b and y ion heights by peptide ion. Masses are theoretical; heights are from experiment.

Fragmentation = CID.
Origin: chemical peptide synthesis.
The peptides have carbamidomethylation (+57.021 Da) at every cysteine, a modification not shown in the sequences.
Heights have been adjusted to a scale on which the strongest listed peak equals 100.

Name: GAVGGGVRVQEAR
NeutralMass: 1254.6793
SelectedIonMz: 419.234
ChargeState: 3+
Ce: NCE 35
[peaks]
mz 129.066 intens 1 [b2] | mz 228.134 intens 9 [b3] | mz 285.156 intens 6 [b4] | mz 342.177 intens 2 [b5] | mz 377.222 intens 63 [b9++] | mz 379.717 intens 3 [y6++] | mz 429.251 intens 2 [y7++] | mz 457.762 intens 7 [y8++]
mz 486.273 intens 18 [y9++] | mz 505.773 intens 2 [b11++] | mz 514.783 intens 100 [y10++] | mz 564.318 intens 31 [y11++]

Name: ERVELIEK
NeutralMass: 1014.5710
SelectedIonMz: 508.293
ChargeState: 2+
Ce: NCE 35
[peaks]
mz 147.113 intens 6 [y1] | mz 251.665 intens 2 [y4++] | mz 276.155 intens 20 [y2] | mz 286.151 intens 6 [b2] | mz 314.177 intens 1 [b5++] | mz 316.187 intens 1 [y5++] | mz 370.719 intens 2 [b6++] | mz 385.219 intens 5 [b3]
mz 389.239 intens 12 [y3] | mz 435.240 intens 6 [b7++] | mz 443.771 intens 83 [y7++] | mz 502.324 intens 20 [y4] | mz 514.262 intens 12 [b4] | mz 627.346 intens 30 [b5] | mz 631.366 intens 5 [y5] | mz 730.435 intens 7 [y6]
mz 740.430 intens 100 [b6] | mz 869.473 intens 89 [b7] | mz 886.536 intens 37 [y7]

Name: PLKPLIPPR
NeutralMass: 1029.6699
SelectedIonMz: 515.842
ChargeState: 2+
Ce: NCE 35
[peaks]
mz 175.119 intens 4 [y1] | mz 211.144 intens 10 [b2] | mz 272.172 intens 2 [y2] | mz 339.239 intens 19 [b3] | mz 346.726 intens 3 [y6++] | mz 369.224 intens 17 [y3] | mz 410.774 intens 32 [y7++] | mz 428.786 intens 1 [b8++]
mz 436.292 intens 2 [b4] | mz 467.316 intens 2 [y8++] | mz 482.309 intens 4 [y4] | mz 549.376 intens 2 [b5] | mz 595.393 intens 4 [y5] | mz 662.460 intens 12 [b6] | mz 692.445 intens 100 [y6] | mz 820.540 intens 4 [y7]

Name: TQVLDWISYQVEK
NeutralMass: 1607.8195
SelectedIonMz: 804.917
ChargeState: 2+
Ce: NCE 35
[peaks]
mz 230.114 intens 6 [b2] | mz 276.155 intens 3 [y2] | mz 329.182 intens 22 [b3] | mz 375.224 intens 10 [y3] | mz 442.266 intens 9 [b4] | mz 503.282 intens 16 [y4] | mz 557.293 intens 17 [b5] | mz 666.346 intens 27 [y5]
mz 690.364 intens 5 [y11++] | mz 743.372 intens 26 [b6] | mz 753.378 intens 100 [y6] | mz 754.393 intens 28 [y12++] | mz 856.456 intens 42 [b7] | mz 866.462 intens 53 [y7] | mz 943.488 intens 12 [b8] | mz 1052.541 intens 41 [y8]
mz 1106.552 intens 8 [b9] | mz 1167.568 intens 56 [y9] | mz 1234.610 intens 9 [b10] | mz 1280.652 intens 47 [y10] | mz 1333.679 intens 7 [b11] | mz 1379.721 intens 38 [y11] | mz 1462.721 intens 7 [b12]

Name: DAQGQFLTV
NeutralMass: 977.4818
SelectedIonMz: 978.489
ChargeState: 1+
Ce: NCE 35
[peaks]
mz 315.130 intens 1 [b3] | mz 372.151 intens 2 [b4] | mz 479.286 intens 1 [y4] | mz 500.210 intens 9 [b5] | mz 607.345 intens 2 [y5] | mz 647.278 intens 31 [b6] | mz 664.366 intens 5 [y6] | mz 760.362 intens 100 [b7]
mz 792.425 intens 13 [y7] | mz 861.410 intens 98 [b8] | mz 863.462 intens 2 [y8]

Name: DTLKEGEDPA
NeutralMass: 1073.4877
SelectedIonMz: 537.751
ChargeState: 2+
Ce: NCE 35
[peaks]
mz 187.108 intens 39 [y2] | mz 217.082 intens 9 [b2] | mz 302.135 intens 33 [y3] | mz 330.166 intens 14 [b3] | mz 373.172 intens 7 [y7++] | mz 387.187 intens 3 [b7++] | mz 429.714 intens 8 [y8++] | mz 431.177 intens 8 [y4]
mz 444.701 intens 6 [b8++] | mz 458.261 intens 10 [b4] | mz 480.238 intens 28 [y9++] | mz 488.199 intens 10 [y5] | mz 493.227 intens 41 [b9++] | mz 587.304 intens 9 [b5] | mz 617.241 intens 35 [y6] | mz 644.325 intens 7 [b6]
mz 745.336 intens 56 [y7] | mz 773.368 intens 42 [b7] | mz 858.420 intens 36 [y8] | mz 888.395 intens 100 [b8]

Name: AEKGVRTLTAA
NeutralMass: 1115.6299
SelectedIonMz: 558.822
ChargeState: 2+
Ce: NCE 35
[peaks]
mz 201.087 intens 3 [b2] | mz 262.140 intens 3 [y3] | mz 329.182 intens 3 [b3] | mz 371.714 intens 4 [b7++] | mz 375.224 intens 1 [y4] | mz 386.203 intens 3 [b4] | mz 394.735 intens 1 [y8++] | mz 428.256 intens 7 [b8++]
mz 458.782 intens 65 [y9++] | mz 476.271 intens 4 [y5] | mz 478.780 intens 40 [b9++] | mz 485.272 intens 13 [b5] | mz 514.298 intens 100 [b10++] | mz 523.304 intens 34 [y10++] | mz 632.373 intens 14 [y6] | mz 641.373 intens 8 [b6]
mz 731.441 intens 8 [y7] | mz 742.421 intens 5 [b7] | mz 788.462 intens 58 [y8] | mz 855.505 intens 20 [b8] | mz 916.557 intens 10 [y9] | mz 956.552 intens 7 [b9]

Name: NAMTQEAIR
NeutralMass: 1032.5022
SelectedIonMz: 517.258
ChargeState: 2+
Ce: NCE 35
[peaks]
mz 175.119 intens 18 [y1] | mz 186.087 intens 19 [b2] | mz 244.645 intens 2 [y4++] | mz 288.203 intens 44 [y2] | mz 317.128 intens 33 [b3] | mz 359.240 intens 15 [y3] | mz 418.175 intens 19 [b4] | mz 424.718 intens 17 [y7++]
mz 460.237 intens 20 [y8++] | mz 488.283 intens 34 [y4] | mz 546.234 intens 9 [b5] | mz 616.341 intens 28 [y5] | mz 675.277 intens 7 [b6] | mz 717.389 intens 100 [y6] | mz 746.314 intens 13 [b7] | mz 848.429 intens 81 [y7]
mz 859.398 intens 16 [b8] | mz 919.467 intens 2 [y8]